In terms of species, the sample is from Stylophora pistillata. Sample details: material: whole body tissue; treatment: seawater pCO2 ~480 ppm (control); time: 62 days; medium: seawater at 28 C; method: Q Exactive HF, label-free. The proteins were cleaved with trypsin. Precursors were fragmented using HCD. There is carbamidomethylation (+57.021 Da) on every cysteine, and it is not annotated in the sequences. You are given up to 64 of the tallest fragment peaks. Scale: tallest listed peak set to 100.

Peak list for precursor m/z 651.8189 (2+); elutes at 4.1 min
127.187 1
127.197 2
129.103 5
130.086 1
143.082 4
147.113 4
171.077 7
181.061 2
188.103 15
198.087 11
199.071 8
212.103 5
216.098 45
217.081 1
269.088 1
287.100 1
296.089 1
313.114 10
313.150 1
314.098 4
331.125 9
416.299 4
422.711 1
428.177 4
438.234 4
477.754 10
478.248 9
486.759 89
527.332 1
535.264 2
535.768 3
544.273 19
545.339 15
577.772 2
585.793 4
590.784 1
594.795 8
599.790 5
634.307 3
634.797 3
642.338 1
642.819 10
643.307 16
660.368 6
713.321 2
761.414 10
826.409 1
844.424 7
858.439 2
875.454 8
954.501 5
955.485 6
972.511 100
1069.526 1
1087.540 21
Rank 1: NTDPNTDERLK (99%)
Modifications: none | Monoisotopic mass: 1301.6212 Da | Matched intensity: 91% | Cleavages seen: 9 of 10 | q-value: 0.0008 | From protein: Chloride intracellular channel protein 1 (Clic1, A0A2B4T1K4) | Taxon: Stylophora pistillata | Precursor neutral mass: 1301.623 Da | Order taken from the database: R9-L10
Annotated peaks:
129.103 y1-H2O
130.086 y1-NH3
147.113 y1
188.103 a2
198.087 b2-H2O
199.071 b2-NH3
212.103 int. PN
216.098 b2
217.081 int. TD
313.114 b3-H2O
313.150 int. PNT
314.098 b3-NH3
331.125 b3
416.299 y3
428.177 b4
438.234 y7++
477.754 y8-H2O++
478.248 y8-NH3++
486.759 y8++
527.332 y4-H2O
535.264 y9-H2O++
544.273 y9++
545.339 y4
585.793 y10-H2O++
594.795 y10++
642.819 precursor-H2O++
643.307 precursor-NH3++
660.368 y5
713.321 int. PNTDER
761.414 y6
858.439 y7-NH3
875.454 y7
954.501 y8-H2O
955.485 y8-NH3
972.511 y8
1069.526 y9-H2O
1087.540 y9